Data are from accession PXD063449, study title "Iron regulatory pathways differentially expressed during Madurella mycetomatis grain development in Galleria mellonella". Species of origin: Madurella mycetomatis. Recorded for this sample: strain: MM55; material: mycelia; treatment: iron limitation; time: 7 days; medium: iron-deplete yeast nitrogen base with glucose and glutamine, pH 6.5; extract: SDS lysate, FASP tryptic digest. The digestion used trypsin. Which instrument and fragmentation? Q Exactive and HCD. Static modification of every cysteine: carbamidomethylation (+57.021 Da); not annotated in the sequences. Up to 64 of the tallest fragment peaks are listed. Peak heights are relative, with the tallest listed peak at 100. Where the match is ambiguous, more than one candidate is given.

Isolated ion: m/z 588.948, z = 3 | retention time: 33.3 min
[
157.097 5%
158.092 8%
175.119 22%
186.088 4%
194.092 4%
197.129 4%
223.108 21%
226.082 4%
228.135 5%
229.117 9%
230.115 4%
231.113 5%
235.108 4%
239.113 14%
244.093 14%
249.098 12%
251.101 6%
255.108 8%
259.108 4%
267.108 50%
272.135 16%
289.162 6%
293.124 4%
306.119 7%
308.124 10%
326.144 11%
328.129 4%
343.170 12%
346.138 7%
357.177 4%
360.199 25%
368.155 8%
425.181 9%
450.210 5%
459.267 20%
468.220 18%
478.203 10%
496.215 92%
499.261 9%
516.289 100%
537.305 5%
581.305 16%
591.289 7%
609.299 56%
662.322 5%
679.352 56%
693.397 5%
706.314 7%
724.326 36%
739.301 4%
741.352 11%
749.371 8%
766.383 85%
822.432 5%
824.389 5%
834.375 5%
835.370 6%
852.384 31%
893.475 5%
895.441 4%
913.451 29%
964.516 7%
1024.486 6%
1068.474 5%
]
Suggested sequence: HETGAIDQFSYGVANR [99%]
PTMs: none; Bond coverage: 14 of 15; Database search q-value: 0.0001; From protein: Glutamine synthetase (MMYC01_206307, A0A175VX73); Taxon: Madurella mycetomatis; Stretches of unproven order: H1-E2
Fragment assignments: 157.10 (internal GV), 158.09 (y1-17), 175.12 (y1), 186.09 (internal AN), 223.11 (internal SY-28), 228.14 (internal GVA), 229.12 (internal ID), 230.12 (internal TGA), 235.11 (internal FS), 239.11 (a2), 244.09 (internal DQ), 249.10 (b2-18), 251.10 (internal SY), 267.11 (b2), 272.14 (y2-17), 289.16 (y2), 308.12 (internal SYG), 343.17 (y3-17), 357.18 (internal IDQ), 360.20 (y3), 368.16 (b3), 425.18 (b4), 459.27 (y4), 468.22 (a5), 478.20 (b5-18), 496.22 (b5), 499.26 (y5-17), 516.29 (y5), 581.31 (a6), 591.29 (b6-18), 609.30 (b6), 662.32 (y6-17), 679.35 (y6), 706.31 (b7-18), 724.33 (b7), 741.35 (y14-17^2), 766.38 (y7), 824.39 (a8), 834.38 (b8-18), 852.38 (b8), 895.44 (y8-18), 913.45 (y8), 1024.49 (y9-17), 1068.47 (b10-18)
Probably mixed in: ITAAEGVGGLYK, 2+, precursor 589.83. Ions: 537.31 (y5), 693.40 (y7), 822.43 (y8), 893.48 (y9)